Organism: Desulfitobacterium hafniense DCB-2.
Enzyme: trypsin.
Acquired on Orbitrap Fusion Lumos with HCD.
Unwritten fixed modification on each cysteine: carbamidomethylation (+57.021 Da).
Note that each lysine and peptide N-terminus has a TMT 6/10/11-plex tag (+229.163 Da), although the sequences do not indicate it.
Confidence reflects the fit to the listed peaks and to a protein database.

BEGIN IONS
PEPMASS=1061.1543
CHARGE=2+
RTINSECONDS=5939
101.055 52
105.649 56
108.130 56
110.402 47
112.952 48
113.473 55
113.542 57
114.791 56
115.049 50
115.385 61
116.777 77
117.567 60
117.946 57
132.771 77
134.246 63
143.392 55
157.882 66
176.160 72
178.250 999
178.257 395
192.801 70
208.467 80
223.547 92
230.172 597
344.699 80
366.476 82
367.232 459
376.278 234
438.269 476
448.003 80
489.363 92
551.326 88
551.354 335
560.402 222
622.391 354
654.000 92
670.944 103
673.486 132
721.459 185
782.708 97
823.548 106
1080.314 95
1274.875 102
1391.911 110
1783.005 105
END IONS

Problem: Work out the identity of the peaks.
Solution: y(1) = 376.278, y(2) = 489.363, y(3) = 560.402, y(4) = 673.486, b(1) = 367.232, b(2) = 438.269, b(3) = 551.354, b(4) = 622.391, b(5) = 721.459, tag ion = 230.172

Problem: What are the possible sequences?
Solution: HAIAVGNGTDALVIALK
ID confidence: 99%

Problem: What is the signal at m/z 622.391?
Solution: The m/z 622.391 peak is b(4), meaning the first 4 residues (HAIA), charge 1+.